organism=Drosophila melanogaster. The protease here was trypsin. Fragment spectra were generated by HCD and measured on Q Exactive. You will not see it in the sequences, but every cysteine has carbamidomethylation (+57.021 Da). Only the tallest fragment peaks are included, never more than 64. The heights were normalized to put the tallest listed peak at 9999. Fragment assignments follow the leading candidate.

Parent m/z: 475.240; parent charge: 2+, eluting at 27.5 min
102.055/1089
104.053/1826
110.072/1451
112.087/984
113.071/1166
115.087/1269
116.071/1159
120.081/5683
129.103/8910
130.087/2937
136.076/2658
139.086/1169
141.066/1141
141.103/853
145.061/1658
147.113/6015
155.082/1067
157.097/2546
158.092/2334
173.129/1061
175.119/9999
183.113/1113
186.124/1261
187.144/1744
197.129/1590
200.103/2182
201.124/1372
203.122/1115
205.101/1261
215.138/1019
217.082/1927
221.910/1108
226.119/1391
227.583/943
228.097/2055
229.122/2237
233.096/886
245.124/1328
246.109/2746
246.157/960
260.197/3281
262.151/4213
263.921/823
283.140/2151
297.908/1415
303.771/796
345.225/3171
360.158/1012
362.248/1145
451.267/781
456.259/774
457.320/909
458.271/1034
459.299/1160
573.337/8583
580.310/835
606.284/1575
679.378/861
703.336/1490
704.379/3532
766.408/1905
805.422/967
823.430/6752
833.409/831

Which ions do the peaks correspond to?
  102.055 Imm-E
  104.053 Imm-M
  112.087 Imm-R-17
  145.061 b2
  158.092 y1-17
  175.119 y1
  228.097 b3-18
  229.122 y4-17^2
  246.109 b3
  246.157 y2
  345.225 y3
  360.158 internal MVE
  456.259 y4-18
  573.337 y5
  704.379 y6
  805.422 y7

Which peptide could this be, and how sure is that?
SGTMVEVAR
Assignment confidence: 90%

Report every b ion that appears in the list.
b2 and b3.

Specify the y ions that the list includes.
y1, y2, y3, y5, y6 and y7.

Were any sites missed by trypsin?
Count: 0.

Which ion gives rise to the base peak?
The peak at m/z 175.119 comes from y1, that is, the last residue (R), charge 1+.